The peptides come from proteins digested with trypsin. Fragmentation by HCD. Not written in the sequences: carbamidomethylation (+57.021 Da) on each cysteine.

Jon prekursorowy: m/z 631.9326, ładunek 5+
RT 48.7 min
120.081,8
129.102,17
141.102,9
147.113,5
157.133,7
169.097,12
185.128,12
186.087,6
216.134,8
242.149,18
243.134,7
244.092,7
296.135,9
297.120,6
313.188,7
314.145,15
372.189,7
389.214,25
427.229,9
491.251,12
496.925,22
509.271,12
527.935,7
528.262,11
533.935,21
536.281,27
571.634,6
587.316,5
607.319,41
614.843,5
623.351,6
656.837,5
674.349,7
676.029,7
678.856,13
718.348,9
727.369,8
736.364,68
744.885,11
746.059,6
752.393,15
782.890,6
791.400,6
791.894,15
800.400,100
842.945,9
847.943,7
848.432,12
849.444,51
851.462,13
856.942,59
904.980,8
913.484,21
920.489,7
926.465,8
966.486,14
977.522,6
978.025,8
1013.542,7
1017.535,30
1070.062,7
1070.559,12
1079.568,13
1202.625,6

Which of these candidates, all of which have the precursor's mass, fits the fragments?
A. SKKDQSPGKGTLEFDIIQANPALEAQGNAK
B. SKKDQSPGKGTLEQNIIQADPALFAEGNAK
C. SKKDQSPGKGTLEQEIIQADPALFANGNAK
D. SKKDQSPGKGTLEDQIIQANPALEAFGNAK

(D)
The b and y ion matches total 9 for A, 14 for B, 8 for C and 25 for D.

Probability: 99%
Assigned peaks: b15++ = 800.400, y7 = 736.364, b16++ = 856.942, y8 = 849.444, y6 = 607.319, y10 = 1017.535, y5 = 536.281, y4 = 389.214, b15+++ = 533.935, b17++ = 913.484, internal-QI = 242.149, y1-H2O = 129.102, internal-QAN = 314.145, b15-NH3++ = 791.894, b13++ = 678.856, internal-AL = 185.128, b14+++ = 491.251, internal-PA = 169.097, b16-NH3++ = 848.432, y10++ = 509.271, b20++ isotope = 1070.559, y7-H2O = 718.348, internal-IQAN = 427.229, internal-PA-CO = 141.102, y16++ = 842.945, b14-H2O++ = 727.369, b17-NH3++ = 904.980, b2 = 216.134, imm F = 120.081, b18++ isotope = 978.025, b10 = 1013.542, internal-IQA = 313.188, b6 = 674.349, internal-AL-CO = 157.133, y9 = 920.489, internal-LE = 243.134, b20++ = 1070.062, internal-DQ = 244.092, y4-NH3 = 372.189, b16-H2O++ = 847.943, y12 = 1202.625, internal-AN = 186.087, b15-H2O++ = 791.400, b16+++ = 571.634, b18++ = 977.522, b21+++ = 746.059, y1 = 147.113, b5 = 587.316, y13-H2O++ = 656.837